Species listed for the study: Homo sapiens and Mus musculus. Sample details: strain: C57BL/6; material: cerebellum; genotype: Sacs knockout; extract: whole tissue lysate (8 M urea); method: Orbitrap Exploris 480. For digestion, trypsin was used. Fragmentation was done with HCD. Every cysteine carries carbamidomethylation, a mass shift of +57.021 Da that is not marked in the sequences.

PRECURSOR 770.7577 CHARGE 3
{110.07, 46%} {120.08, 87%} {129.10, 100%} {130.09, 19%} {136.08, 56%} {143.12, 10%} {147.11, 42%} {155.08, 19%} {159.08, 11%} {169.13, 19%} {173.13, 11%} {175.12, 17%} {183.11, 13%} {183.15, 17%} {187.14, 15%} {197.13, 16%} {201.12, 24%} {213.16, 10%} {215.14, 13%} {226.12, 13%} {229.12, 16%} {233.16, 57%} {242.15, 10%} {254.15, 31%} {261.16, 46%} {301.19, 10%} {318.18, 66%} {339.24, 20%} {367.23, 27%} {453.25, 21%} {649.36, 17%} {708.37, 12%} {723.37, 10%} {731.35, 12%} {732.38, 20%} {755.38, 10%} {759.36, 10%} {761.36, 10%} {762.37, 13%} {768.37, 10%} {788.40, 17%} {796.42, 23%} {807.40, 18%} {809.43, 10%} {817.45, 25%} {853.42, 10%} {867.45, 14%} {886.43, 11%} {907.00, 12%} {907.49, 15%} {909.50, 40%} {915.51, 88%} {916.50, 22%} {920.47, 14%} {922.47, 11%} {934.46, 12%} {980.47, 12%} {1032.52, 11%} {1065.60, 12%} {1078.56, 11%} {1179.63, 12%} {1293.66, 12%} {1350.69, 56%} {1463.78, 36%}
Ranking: {"IFGYPVGIIGNNGVLFSESAKK": "confident"}
Mods: none | Monoisotopic mass: 2309.2420 Da | Precursor mass error: +4.0 ppm | Explained intensity: 62% | Protein: Methylcrotonoyl-CoA carboxylase beta chain, mitochondrial (Mccc2, Q3ULD5) | Taxon: Mus musculus | Residues whose order the peaks leave open: I1-F2, P5-V6, G7-I8, G13-V14, S17-K21
Fragment ions: 129.10 = y1-18, 915.51 = y18^2, 120.08 = F immonium, 318.18 = b3, 233.16 = a2, 136.08 = Y immonium, 1350.69 = y13, 261.16 = b2, 147.11 = y1, 909.50 = y8, 1463.78 = y14, 254.15 = internal PVG, 367.23 = internal PVGI, 817.45 = y16^2, 796.42 = y7, 169.13 = internal PV-28, 130.09 = y1-17, 649.36 = y6, 197.13 = internal PV, 907.00 = y18-17^2, 1179.63 = y11, 1293.66 = y12, 1065.60 = y10, 159.08 = internal SA, 213.16 = internal VL